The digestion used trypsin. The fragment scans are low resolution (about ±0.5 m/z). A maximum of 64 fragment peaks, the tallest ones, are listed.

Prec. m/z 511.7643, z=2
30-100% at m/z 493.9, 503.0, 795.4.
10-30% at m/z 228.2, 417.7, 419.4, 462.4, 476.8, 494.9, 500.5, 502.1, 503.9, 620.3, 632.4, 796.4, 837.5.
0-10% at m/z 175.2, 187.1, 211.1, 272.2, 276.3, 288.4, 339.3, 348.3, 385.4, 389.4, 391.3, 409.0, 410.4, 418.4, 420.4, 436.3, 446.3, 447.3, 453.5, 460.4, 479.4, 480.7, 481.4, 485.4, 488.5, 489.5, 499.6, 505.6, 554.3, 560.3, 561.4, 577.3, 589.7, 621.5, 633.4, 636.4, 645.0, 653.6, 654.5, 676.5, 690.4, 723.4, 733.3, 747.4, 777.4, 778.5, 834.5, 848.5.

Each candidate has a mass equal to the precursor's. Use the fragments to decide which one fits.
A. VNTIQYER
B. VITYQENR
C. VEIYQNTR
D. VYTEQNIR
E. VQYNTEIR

The answer is VQYNTEIR, option E.

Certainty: high, 99%
Identified fragments: 175.2 = y1, 288.4 = y2, 632.4 = y5, 795.4 = y6, 462.4 = y7++, 228.2 = b2, 391.3 = b3, 848.5 = b7, 777.4 = y6-H2O, 778.5 = y6-NH3, 211.1 = b2-NH3, 503.0 = precursor-H2O++, 633.4 = y5 iso1, 796.4 = y6 iso1